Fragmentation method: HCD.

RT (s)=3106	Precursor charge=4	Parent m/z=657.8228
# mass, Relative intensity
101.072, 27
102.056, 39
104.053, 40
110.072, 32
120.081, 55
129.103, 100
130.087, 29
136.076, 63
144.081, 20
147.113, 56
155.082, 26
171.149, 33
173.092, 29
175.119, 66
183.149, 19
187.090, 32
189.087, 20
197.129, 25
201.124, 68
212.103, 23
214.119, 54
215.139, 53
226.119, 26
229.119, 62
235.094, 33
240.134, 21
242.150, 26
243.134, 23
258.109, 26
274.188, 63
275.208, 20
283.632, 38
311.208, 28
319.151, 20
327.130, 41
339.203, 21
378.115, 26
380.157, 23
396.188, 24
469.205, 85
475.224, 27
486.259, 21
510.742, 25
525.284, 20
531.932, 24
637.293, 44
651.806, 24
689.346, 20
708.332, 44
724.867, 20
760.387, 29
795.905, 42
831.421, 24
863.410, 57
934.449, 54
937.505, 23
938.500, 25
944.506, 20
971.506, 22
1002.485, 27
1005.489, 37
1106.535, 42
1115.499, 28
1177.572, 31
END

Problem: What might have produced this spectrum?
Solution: PGGDAAPAATGTAAAASLATAAGSEDAEKK, 99%

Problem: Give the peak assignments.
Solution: 147.113: y1 +K, 275.208: y2 +K, 863.410: y8, 934.449: y9 +A, 1005.489: y10 +A, 1106.535: y11 +T, 1177.572: y12 +A, 689.346: y14(2+) +SL, 724.867: y15(2+) +A, 760.387: y16(2+) +A, 795.905: y17(2+) +A, 831.421: y18(2+) +A, 155.082: b2 +PG, 212.103: b3 +G, 327.130: b4 +D, 469.205: b6 +AA, 637.293: b8 +PA, 708.332: b9 +A, 129.103: y1-H2O, 130.087: y1-NH3, 380.157: b5-H2O, 214.119: int AAA, 240.134: int AAP, 258.109: int DAA, 102.056: imm E

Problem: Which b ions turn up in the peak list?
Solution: b2, b3, b4, b6, b8 and b9.

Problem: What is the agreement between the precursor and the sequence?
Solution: The deviation from the calculated m/z of 657.8241 is -2.0 ppm.

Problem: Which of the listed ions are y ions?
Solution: y1, y2, y8, y9, y10, y11, y12, y14, y15, y16, y17 and y18.

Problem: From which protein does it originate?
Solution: Y-box-binding protein 3 (YBX3, P16989), residues 56 to 85.